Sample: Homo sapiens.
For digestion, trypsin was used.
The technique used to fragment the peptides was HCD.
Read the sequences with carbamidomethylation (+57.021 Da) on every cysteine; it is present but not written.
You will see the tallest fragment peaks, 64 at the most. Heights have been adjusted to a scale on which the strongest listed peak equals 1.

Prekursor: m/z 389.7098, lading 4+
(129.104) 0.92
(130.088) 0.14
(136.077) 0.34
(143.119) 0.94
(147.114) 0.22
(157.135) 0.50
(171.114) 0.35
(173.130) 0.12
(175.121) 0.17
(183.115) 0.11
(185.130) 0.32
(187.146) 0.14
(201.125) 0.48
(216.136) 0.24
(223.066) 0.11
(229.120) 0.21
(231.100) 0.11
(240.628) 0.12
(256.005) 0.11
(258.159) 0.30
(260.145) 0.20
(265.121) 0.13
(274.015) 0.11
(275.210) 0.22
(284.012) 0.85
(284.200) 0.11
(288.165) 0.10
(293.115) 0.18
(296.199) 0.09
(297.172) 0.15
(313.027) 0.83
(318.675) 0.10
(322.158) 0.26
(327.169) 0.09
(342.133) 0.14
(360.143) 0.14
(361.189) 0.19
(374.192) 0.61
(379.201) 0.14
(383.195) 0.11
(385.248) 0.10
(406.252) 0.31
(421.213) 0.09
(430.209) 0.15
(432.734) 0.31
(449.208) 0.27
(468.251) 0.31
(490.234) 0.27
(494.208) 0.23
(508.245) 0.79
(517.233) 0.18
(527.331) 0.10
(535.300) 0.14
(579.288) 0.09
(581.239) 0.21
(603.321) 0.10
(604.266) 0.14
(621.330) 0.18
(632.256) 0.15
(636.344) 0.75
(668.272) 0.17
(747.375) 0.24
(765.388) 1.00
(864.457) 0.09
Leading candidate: SKYEIAVETEMKK
Estimated confidence: 99%
Mods: none; Monoisotopic mass: 1554.7963 Da; Precursor mass error: +8.8 ppm; Measured neutral mass: 1554.810 Da; Residues whose order the peaks leave open: S1-K2
Peak identities: 129.104 y1-H2O; 130.088 y1-NH3; 136.077 Imm-Y; 147.114 y1; 216.136 b2; 275.210 y2; 284.200 int IAV; 318.675 y5^2+; 342.133 int ETE-H2O; 360.143 int ETE; 361.189 b3-H2O; 374.192 y6-H2O^2+; 379.201 b3; 383.195 y6^2+; 406.252 y3; 421.213 int KYE; 432.734 y7^2+; 468.251 y8^2+; 490.234 b4-H2O; 508.245 b4; 535.300 y4; 603.321 b5-H2O; 621.330 b5; 636.344 y5; 747.375 y6-H2O; 765.388 y6; 864.457 y7